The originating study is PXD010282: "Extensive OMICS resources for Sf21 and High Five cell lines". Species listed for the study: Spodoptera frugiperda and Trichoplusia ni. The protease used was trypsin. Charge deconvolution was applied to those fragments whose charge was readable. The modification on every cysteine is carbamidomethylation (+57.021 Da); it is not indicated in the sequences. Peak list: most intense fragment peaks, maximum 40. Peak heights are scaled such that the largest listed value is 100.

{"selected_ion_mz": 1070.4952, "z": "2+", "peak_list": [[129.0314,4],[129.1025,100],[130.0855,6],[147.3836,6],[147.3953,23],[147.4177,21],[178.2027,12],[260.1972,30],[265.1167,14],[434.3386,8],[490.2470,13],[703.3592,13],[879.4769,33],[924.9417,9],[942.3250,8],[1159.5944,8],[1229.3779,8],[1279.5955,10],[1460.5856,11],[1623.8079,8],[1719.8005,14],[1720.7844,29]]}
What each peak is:
  260.1972 y2
  490.2470 y4
  703.3592 y6
  1279.5955 y11
  1719.8005 y15
  129.1025 y1-H2O
  130.0855 y1-NH3
  265.1167 a2
Proposed peptide: EYKPNNDDTFNVNVDDIK
How sure: 0.90
Other contenders: none
Monoisotopic mass: 2138.9756 Da; Intensity explained: 52%; Backbone bonds with an ion: 5 of 17; From protein: 5'-3' exoribonuclease 1 (LOC113502334, A0A7E5WHN5); Order not fixed by the main ion series: E1-K3, P4-D7, D8-V12, N13-V14, I17-K18